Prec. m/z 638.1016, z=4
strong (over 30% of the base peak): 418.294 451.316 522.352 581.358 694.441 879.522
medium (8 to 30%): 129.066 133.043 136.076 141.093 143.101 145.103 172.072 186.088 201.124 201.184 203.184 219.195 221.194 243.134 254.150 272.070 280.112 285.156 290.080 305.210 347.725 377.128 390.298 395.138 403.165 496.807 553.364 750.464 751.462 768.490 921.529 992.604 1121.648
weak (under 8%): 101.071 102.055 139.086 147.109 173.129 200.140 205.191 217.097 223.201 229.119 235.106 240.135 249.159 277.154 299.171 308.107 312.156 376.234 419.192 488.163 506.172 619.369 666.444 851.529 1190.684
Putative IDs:
- (+304.21)-IYLGQLEC(+57.02)FSLGNLDAK(+304.21)	99%
Chemical formula: C101[13C]14H185N27[15N]2O33S; Share of listed intensity explained: 78%; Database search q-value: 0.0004; Order not fixed by the main ion series: C8-L11, G12-N13, L14-D15
Identified fragments: 101.07 imm(Q) | 102.06 imm(E) | 133.04 imm(C(cam)) | 136.08 imm(Y) | 172.07 GN internal | 173.13 SL-CO internal | 186.09 GQ internal | 201.12 SL internal | 217.10 FS-H2O internal | 229.12 LD internal | 235.11 FS internal | 243.13 LE internal | 249.16 YL-CO internal | 272.07 EC(+57.02)-H2O internal | 277.15 YL internal | 280.11 C(+57.02)F-CO internal | 285.16 LGN internal | 290.08 EC(+57.02) internal | 299.17 LGQ internal | 305.21 cleaved tag | 308.11 C(+57.02)F internal | 377.13 C(+57.02)FS-H2O internal | 390.30 a1 | 395.14 C(+57.02)FS internal | 403.17 LEC(+57.02) internal | 418.29 b1 | 451.32 y1 | 522.35 y2 | 553.36 a2 | 581.36 b2 | 619.37 y3-H2O | 666.44 a3 | 694.44 b3 | 750.46 y4 | 751.46 b4 | 851.53 a5 | 879.52 b5 | 921.53 y6 | 992.60 b6 | 1121.65 b7

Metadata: The sample is from Rattus rattus. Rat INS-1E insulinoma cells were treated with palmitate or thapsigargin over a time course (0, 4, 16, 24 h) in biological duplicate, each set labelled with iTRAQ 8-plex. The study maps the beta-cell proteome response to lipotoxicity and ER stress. Recorded for this sample: material: INS-1E insulinoma cells; strain: INS-1E. Digested with trypsin. Instrument: LTQ Orbitrap Velos (fragmentation by HCD).